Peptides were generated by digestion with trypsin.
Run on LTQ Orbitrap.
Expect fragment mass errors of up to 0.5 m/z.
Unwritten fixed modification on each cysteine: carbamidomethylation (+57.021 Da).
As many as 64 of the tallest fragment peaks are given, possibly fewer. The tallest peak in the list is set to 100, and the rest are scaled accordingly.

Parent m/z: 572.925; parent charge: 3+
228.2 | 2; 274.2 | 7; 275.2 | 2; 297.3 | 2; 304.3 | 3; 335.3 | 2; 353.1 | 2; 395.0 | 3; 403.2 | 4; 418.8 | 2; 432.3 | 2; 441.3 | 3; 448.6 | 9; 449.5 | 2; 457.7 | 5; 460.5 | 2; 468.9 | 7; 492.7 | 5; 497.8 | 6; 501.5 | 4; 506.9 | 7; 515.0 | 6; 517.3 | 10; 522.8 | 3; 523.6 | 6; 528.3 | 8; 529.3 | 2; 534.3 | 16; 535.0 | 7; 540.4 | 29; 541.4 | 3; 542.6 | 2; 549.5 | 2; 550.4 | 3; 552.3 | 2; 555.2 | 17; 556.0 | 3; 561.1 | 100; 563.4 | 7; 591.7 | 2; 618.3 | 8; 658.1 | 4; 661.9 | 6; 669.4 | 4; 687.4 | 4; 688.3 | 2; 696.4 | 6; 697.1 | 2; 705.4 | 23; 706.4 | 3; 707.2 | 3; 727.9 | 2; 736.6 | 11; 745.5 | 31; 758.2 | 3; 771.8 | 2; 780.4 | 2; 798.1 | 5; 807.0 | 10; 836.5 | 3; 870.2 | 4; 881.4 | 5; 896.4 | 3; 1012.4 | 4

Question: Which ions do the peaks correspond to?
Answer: y2 (304.3), b3 (395.0), y3 (403.2), y7²⁺ (418.8), b8²⁺ (441.3), b9-H3PO4²⁺ (457.7), b10-H3PO4²⁺ (501.5), b9²⁺ (506.9), y4 (517.3), prec-H3PO4³⁺ (540.4), b10²⁺ (550.4), y5 (618.3), y12²⁺ (661.9), y6-H2O (687.4), y6-H2O isotope (688.3), y13-H3PO4²⁺ (696.4), y6 (705.4), y6 isotope (706.4), y13-H2O²⁺ or y13-NH3²⁺ (736.6), y13²⁺ (745.5), b7 (780.4), y7 (836.5), b8 (881.4), b9 (1012.4)

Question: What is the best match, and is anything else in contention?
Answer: NLS[Phospho]GKAETMSTNVER
ID confidence: 0.99